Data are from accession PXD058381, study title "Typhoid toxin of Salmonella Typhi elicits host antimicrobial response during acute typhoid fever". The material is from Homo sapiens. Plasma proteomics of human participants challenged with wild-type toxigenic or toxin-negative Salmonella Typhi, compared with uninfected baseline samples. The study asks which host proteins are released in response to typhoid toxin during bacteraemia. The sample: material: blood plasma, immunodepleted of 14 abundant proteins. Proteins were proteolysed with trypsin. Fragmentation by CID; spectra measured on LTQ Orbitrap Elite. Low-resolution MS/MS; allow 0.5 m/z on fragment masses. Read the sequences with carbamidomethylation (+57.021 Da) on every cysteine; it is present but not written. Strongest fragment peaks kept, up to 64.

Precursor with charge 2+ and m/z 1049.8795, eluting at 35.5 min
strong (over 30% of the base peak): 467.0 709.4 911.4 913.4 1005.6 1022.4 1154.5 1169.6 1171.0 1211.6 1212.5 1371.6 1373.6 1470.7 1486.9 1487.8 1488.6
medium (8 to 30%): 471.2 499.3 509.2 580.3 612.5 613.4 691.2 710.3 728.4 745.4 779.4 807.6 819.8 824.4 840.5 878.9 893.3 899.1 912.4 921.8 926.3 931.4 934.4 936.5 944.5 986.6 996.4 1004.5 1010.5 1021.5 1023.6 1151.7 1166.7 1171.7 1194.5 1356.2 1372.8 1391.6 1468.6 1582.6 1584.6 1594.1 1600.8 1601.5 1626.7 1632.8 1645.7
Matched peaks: 580.3 = y4; 709.4 = y5 +E; 824.4 = y6 +D; 911.4 = y7 +S; 1154.5 = y9 +DQ; 1211.6 = y10 +G; 1371.6 = y11 +C; 1600.8 = y13 +ND; 934.4 = y16^2 +D[Dehydrated]GI; 499.3 = b5; 613.4 = b6 +N; 728.4 = b7 +D; 1021.5 = y8-H2O; 1022.4 = y8-NH3; 1194.5 = y10-NH3; 1468.6 = y12-H2O; 1582.6 = y13-H2O; 1373.6 = b13-NH3; 471.2 = a5; 912.4 = y7 isotope; 1023.6 = y8-NH3 isotope; 1212.5 = y10 isotope; 1372.8 = y11 isotope
Likeliest peptide: ACD[Dehydrated]GINDCGDQSDELCCK, 55%; else ACDGIND[Dehydrated]CGDQSDELCCK, 30%
Species: Homo sapiens
Observed mass: 2097.744 Da